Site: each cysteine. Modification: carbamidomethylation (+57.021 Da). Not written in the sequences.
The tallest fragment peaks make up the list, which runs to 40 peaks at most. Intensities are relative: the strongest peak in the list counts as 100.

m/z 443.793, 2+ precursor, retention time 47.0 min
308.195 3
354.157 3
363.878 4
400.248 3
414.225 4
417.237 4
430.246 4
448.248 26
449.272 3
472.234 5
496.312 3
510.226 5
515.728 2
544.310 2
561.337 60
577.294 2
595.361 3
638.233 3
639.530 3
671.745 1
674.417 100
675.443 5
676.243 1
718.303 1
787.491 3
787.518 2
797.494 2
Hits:
* VIIISSVR (confidence 0.90)
Calculated monoisotopic mass: 885.5648 Da; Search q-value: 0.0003
Peak identities: y4-18 430.246 | y4 448.248 | y5-17 544.310 | y5 561.337 | y6 674.417 | y7 787.491

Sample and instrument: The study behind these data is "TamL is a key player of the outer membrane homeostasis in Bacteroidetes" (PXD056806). Taxonomy: Flavobacterium johnsoniae. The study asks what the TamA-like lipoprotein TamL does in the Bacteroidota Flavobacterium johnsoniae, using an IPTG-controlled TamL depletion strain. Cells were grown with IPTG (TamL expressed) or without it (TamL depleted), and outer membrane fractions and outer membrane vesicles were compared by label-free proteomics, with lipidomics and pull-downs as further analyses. Conditions of this sample: medium: CYE medium. Enzymatic digestion was performed using trypsin. Instrument | timsTOF Pro.